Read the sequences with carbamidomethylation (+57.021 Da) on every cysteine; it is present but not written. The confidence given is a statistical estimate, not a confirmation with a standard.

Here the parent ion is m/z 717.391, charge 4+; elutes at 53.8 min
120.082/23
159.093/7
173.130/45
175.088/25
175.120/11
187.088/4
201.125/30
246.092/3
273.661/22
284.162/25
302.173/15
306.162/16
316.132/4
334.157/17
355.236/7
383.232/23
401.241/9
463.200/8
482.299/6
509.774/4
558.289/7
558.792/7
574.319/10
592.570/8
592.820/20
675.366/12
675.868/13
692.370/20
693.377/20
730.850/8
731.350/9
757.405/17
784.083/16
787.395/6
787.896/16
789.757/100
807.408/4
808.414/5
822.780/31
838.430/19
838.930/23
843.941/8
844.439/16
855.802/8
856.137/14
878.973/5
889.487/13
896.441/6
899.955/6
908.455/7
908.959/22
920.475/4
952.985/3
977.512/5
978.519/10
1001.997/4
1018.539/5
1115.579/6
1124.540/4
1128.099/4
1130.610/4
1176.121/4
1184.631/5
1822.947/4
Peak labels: y1 = 175.12, y4++ = 273.66, y9++ = 574.32, y11++ = 675.37, y14++ = 838.43, y19+++ = 757.41, y20+++ = 789.76, y21+++ = 822.78, y22+++ = 855.80, y23+++ = 889.49, b2 = 201.13, b3 = 302.17, b4 = 401.24, y9-NH3 = 1130.61, b3-H2O = 284.16, b4-H2O = 383.23, b5-H2O = 482.30, a2 = 173.13, y11++ isotope = 675.87, y14++ isotope = 838.93, y22+++ isotope = 856.14
Hits:
  SLTVVPPLLRDPNDTTPIYIDTNRR: 90%
Elemental formula: C126H208N36O40
Backbone bonds with an ion: 10 of 24
Protein's organism: Trichoplusia ni
Precursor neutral mass: 2865.535 Da

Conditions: The sample analysed here came from Trichoplusia ni. Conditions of this sample: strain: High Five cells; material: purified recombinant human UBR4/KCMF1/CALM1 complex with copurified insect proteins; extract: HisTrap affinity and size-exclusion purification. The digestion used trypsin. Setup: Orbitrap Exploris 480, HCD.